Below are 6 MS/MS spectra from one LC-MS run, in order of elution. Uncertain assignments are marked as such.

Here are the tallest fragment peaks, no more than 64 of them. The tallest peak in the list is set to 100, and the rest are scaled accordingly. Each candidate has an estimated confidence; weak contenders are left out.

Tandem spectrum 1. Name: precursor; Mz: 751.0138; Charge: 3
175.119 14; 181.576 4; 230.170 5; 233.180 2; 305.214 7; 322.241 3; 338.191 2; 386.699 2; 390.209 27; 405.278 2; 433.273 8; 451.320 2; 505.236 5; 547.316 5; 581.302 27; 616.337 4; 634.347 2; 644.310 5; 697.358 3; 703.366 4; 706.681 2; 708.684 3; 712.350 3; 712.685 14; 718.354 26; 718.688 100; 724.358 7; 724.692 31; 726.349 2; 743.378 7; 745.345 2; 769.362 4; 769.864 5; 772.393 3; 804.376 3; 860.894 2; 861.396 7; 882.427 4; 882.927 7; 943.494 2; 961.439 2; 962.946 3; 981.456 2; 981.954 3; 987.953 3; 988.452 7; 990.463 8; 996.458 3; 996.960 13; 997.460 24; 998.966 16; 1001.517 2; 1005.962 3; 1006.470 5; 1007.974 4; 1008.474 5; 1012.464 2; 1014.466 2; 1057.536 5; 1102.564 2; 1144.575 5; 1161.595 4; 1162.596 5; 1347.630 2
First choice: (+304.21)-QNS(+79.97)SSSDSGGSIVRDSQR (long shot); alternatively (+304.21)-QNSS(+79.97)SSDSGGSIVRDSQR (long shot); alternatively (+304.21)-QNSSS(+79.97)SDSGGSIVRDSQR (long shot); alternatively (+304.21)-QNSSSS(+79.97)DSGGSIVRDSQR (long shot)
The site of the modification is ambiguous.
Matched peaks (top candidate): 175.12 = y1, 390.21 = y3, 505.24 = y4, 1161.60 = y11, 581.30 = y11++, 769.36 = y15++, 433.27 = b1, 547.32 = b2, 644.31 = y5-NH3, 743.38 = y6-NH3, 943.49 = y8-NH3, 1057.54 = y10-NH3, 1144.58 = y11-NH3, 860.89 = y17-H3PO4++, 616.34 = b3-H3PO4, 703.37 = b4-H3PO4, 882.43 = b15-H3PO4++, 405.28 = a1, 718.35 = precursor-H3PO4+++, 745.35 = precursor-NH3+++, 305.21 = tag ion, 769.86 = y15++ iso1, 882.93 = b15-H3PO4++ iso1, 1162.60 = y11 iso1

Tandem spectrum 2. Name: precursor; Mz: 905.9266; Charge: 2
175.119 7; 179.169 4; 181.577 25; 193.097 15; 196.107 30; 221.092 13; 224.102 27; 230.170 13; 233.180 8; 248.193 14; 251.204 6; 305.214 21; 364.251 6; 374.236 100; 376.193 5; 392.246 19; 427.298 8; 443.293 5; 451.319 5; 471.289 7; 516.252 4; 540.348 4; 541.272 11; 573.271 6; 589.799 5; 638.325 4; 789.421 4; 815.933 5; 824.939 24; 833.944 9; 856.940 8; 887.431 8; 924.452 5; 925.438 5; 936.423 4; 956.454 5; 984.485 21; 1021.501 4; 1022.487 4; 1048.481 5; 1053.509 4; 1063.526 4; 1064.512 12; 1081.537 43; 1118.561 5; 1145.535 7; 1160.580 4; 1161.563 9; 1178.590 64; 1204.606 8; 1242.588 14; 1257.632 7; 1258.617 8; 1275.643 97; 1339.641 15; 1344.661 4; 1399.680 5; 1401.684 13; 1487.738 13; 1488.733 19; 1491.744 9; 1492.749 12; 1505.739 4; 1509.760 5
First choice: (+304.21)-S(+79.97)PPPPGGGSLGM(+15.99)NSR (very likely)
Matched peaks: 175.12 = y1, 376.19 = y3, 1048.48 = y11, 1145.54 = y12, 573.27 = y12++, 1242.59 = y13, 1339.64 = y14, 516.25 = y5-CH4SO, 887.43 = y10-CH4SO, 984.49 = y11-CH4SO, 1081.54 = y12-CH4SO, 1178.59 = y13-CH4SO, 1275.64 = y14-CH4SO, 471.29 = b2-H3PO4, 956.45 = b7-H2O, 541.27 = a2, 638.33 = a3, 856.94 = precursor-H3PO4++, 305.21 = tag ion

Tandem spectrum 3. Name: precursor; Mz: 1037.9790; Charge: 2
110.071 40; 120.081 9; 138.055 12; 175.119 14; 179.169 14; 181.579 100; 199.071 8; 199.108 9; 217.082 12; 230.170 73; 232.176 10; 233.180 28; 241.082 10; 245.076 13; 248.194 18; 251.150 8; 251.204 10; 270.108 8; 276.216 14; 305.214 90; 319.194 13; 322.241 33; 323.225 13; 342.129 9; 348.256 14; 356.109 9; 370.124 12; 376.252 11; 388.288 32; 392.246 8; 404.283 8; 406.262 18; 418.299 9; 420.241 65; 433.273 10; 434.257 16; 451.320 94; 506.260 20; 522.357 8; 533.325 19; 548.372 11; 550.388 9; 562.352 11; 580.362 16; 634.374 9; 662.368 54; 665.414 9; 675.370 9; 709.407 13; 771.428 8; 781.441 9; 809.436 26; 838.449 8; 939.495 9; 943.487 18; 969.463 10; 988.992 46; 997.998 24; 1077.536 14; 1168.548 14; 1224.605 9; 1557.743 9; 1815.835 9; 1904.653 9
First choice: (+304.21)-DLEFC(+57.02)S(+79.97)TEEEK(+304.21) (very likely)
Matched peaks: 451.32 = y1, 580.36 = y2, 709.41 = y3, 838.45 = y4, 939.50 = y5, 420.24 = b1, 533.33 = b2, 662.37 = b3, 809.44 = b4, 969.46 = b5, 562.35 = y2-H2O, 1168.55 = y7-H3PO4, 1557.74 = y10-H3PO4, 392.25 = a1, 634.37 = a3, 781.44 = a4, 988.99 = precursor-H3PO4++, 120.08 = immonium F, 305.21 = tag ion

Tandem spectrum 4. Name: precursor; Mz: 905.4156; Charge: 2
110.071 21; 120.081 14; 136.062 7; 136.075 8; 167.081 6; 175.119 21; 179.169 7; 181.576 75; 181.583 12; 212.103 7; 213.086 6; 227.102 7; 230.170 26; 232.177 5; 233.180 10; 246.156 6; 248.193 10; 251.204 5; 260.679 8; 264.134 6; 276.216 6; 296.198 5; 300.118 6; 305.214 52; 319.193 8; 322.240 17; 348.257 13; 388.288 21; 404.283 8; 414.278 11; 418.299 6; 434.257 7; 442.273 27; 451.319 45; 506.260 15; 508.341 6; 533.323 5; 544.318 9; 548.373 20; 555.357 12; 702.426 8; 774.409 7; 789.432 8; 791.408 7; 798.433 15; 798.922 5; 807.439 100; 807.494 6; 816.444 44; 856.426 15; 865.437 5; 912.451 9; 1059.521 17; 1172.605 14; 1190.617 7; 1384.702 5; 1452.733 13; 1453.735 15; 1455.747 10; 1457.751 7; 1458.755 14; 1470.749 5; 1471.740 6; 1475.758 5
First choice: (+304.21)-HLFS(+79.97)S(+79.97)TENLAAR (very likely)
Matched peaks: 175.12 = y1, 246.16 = y2, 544.32 = y5, 774.41 = y7, 442.27 = b1, 555.36 = b2, 702.43 = b3, 414.28 = a1, 856.43 = precursor-H3PO4++, 110.07 = immonium H, 120.08 = immonium F, 305.21 = tag ion

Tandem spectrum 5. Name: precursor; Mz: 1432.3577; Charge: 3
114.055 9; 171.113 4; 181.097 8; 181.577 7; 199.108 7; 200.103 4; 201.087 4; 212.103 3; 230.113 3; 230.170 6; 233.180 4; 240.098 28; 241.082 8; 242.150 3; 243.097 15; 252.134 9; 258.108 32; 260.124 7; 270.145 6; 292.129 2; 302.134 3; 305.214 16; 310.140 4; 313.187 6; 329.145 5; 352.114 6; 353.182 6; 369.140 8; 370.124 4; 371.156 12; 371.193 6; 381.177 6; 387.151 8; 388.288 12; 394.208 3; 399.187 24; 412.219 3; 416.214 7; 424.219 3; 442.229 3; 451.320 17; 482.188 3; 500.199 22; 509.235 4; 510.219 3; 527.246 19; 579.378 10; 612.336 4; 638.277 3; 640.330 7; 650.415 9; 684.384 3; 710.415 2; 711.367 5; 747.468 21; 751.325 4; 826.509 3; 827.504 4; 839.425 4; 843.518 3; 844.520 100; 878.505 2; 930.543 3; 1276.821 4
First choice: (+42.01)-AEQEPTAEQLAQIAAENEEDEHS(+79.97)VNYK(+304.21)PPAQK(+304.21) (likely); alternatively (+42.01)-AEQEPT(+79.97)AEQLAQIAAENEEDEHSVNYK(+304.21)PPAQK(+304.21) (long shot)
The site of the modification is ambiguous.
Matched peaks (top candidate): 451.32 = y1, 579.38 = y2, 650.42 = y3, 747.47 = y4, 844.52 = y5, 1276.82 = y6, 114.06 = b1, 243.10 = b2, 371.16 = b3, 500.20 = b4, 482.19 = b4-H2O, 751.33 = b7-H2O, 252.13 = int. PTA-H2O, 270.15 = int. PTA, 302.13 = int. TAE, 313.19 = int. QLA, 329.15 = int. AEQ, 353.18 = int. EQL-H2O, 369.14 = int. EQE-H2O, 371.19 = int. EQL, 387.15 = int. EQE, 394.21 = int. PPAQ, 399.19 = int. EPTA, 442.23 = int. AEQL, 527.25 = int. PTAEQ, 640.33 = int. PTAEQL, 710.42 = int. NYK(+304.21), 305.21 = tag ion

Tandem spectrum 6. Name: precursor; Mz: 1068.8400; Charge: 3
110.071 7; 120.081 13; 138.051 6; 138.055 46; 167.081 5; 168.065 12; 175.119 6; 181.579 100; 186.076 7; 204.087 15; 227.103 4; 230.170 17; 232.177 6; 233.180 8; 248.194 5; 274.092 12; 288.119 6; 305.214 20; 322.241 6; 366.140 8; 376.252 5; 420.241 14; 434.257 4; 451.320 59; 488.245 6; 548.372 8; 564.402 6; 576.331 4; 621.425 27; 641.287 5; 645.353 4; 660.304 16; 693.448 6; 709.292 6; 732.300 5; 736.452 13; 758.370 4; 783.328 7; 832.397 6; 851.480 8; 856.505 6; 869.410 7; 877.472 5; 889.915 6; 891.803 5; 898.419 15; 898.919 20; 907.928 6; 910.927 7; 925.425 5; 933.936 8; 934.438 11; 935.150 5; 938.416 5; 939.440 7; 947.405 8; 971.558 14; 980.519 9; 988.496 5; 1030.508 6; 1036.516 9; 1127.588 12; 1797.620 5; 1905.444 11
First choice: (+304.21)-DSVRDS(+79.97)EEDFLTDAIFEDDGIK(+304.21) (very likely)
Matched peaks: 451.32 = y1, 564.40 = y2, 621.43 = y3, 736.45 = y4, 851.48 = y5, 980.52 = y6, 1127.59 = y7, 420.24 = b1, 877.47 = b5, 709.29 = b9++, 947.41 = b13++, 660.30 = b9-H3PO4++, 898.42 = b13-H3PO4++, 933.94 = b14-H3PO4++, 288.12 = int. TDA, 120.08 = immonium F, 305.21 = tag ion, 898.92 = b13-H3PO4++ iso1, 934.44 = b14-H3PO4++ iso1

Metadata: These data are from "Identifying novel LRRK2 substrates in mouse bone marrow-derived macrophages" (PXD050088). In terms of species, the sample is from Mus musculus. Digestion: trypsin. Fragmentation by HCD; spectra measured on Orbitrap Eclipse.